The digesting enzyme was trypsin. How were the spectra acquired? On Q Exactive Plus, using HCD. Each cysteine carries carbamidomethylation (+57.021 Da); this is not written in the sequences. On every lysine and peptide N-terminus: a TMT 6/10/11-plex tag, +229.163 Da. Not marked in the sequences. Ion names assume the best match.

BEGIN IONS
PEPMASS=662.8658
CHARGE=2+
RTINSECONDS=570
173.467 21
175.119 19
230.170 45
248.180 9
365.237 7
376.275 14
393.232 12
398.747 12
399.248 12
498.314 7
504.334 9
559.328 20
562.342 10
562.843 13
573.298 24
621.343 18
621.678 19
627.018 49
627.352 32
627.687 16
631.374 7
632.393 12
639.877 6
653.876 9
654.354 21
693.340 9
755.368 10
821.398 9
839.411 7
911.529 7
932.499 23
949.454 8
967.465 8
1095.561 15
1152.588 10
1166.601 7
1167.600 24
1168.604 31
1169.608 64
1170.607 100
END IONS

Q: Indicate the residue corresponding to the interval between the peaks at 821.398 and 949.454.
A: The peaks are 128.056 apart, matching glutamine (Q) with residue mass 128.059.

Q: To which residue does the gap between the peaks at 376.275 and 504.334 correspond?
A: Gap: 128.059 | Match: glutamine (Q) | Residue mass: 128.059

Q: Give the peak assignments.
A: y1 376.275, y2 504.334, y3 632.393, y6 932.499, b1 393.232, b4 693.340, b5 821.398, b6 949.454, a1 365.237, parent-17^2 654.354, cleaved tag 230.170

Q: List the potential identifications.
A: YGNEQQK (98%)

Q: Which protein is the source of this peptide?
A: Dehydrogenase-like protein (CTHT_0028640, G0S7S4, Chaetomium thermophilum), residues 123 to 129.